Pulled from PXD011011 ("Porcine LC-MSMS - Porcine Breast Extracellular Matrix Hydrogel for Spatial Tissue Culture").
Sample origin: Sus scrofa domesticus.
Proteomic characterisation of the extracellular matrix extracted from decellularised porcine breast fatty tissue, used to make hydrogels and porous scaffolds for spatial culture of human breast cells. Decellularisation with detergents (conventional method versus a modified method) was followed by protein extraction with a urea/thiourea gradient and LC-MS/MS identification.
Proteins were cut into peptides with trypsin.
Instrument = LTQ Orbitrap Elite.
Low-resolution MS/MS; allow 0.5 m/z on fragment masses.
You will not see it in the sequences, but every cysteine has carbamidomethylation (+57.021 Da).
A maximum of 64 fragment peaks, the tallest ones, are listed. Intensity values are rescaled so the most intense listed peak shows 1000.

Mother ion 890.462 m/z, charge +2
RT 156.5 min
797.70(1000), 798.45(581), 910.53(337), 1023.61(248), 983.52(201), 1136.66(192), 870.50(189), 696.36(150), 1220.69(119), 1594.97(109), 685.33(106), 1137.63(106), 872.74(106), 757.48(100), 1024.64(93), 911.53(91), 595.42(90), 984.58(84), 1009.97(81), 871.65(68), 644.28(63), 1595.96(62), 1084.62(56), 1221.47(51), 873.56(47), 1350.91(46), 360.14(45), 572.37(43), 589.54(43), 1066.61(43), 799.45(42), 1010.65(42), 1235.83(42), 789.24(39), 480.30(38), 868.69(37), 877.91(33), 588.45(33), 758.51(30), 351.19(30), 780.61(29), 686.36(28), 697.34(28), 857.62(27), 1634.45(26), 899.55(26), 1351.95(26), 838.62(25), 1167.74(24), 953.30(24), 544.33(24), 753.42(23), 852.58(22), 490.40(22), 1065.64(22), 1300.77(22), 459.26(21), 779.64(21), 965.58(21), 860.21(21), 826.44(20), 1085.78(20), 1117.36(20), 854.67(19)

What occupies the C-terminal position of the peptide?
Lysine, K.

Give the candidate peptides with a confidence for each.
GQPFDVLLITTDEGFK
Estimated confidence: 99%

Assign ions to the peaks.
351.19,y3+
480.30,y4+
595.42,y5+
696.36,y6+
910.53,y8+
1023.61,y9+
1136.66,y10+
1235.83,y11+
1350.91,y12+
1594.97,y14+
797.70,y14++
644.28,b6+
757.48,b7+
870.50,b8+
983.52,b9+
1084.62,b10+
1300.77,b12+
852.58,b8-H2O+
965.58,b9-H2O+
1066.61,b10-H2O+
1167.74,b11-H2O+
697.34,y6+ 13C
758.51,b7+ 13C
871.65,b8+ 13C
911.53,y8+ 13C
984.58,b9+ 13C
1024.64,y9+ 13C
1085.78,b10+ 13C
1137.63,y10+ 13C
1351.95,y12+ 13C
1595.96,y14+ 13C

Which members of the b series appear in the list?
b6, b7, b8, b9, b10 and b12.

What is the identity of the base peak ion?
m/z: 797.70 | Ion: y14++ | Description: the last 14 residues (PFDVLLITTDEGFK), charge 2+

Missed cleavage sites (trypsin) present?
The peptide contains none.

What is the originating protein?
Galectin (A0A8D0XN65), residues 209 to 224 (other genes whose proteins hold it: 9).